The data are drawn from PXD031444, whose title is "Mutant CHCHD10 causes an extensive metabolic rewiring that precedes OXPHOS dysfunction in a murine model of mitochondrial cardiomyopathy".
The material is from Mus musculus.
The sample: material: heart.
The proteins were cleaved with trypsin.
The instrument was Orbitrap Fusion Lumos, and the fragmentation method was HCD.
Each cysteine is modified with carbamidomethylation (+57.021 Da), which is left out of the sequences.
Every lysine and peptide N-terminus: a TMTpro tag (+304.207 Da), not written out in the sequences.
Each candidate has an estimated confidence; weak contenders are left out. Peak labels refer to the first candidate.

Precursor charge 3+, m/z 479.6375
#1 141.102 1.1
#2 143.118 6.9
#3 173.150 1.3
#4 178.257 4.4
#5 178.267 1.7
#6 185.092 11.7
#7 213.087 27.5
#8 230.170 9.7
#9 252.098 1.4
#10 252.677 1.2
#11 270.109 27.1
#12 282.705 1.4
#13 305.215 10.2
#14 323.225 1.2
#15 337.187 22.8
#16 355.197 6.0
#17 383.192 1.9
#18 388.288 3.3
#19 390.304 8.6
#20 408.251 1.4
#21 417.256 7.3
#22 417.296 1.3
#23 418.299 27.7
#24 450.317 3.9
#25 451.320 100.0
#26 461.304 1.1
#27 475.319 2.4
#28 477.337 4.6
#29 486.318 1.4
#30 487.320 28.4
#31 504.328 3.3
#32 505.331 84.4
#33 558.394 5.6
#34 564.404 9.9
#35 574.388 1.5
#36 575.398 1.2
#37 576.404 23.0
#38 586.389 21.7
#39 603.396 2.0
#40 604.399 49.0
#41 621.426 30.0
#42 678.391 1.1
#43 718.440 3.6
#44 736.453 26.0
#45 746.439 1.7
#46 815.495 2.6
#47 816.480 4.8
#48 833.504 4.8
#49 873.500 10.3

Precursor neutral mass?
First m/z − 1.00728, then × 3: 1435.891 Da.

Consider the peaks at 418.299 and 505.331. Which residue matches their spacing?
Spacing 87.032 -> serine (S), residue mass 87.032.

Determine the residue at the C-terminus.
Lysine, i.e. K.

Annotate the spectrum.
451.320,y(1) +K
564.404,y(2) +L
282.705,y(2)++
621.426,y(3) +G
736.453,y(4) +D
833.504,y(5) +P
417.256,y(5)++
418.299,b(1) +L
505.331,b(2) +S
604.399,b(3) +V
816.480,b(5) +PD
873.500,b(6) +G
718.440,y(4)-H2O
815.495,y(5)-H2O
408.251,y(5)-H2O++
487.320,b(2)-H2O
586.389,b(3)-H2O
390.304,a(1)
477.337,a(2)
576.404,a(3)
185.092,internal PD-CO
213.087,internal PD
270.109,internal PDG
383.192,internal PDGL
305.215,cleaved tag

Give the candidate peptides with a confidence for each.
LSVPDGLK (near certain)

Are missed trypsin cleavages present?
No site was missed.

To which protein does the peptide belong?
Band 3 anion transport protein (Slc4a1, P04919), residues 650 to 657.

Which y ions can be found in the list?
y1, y2, y3, y4 and y5.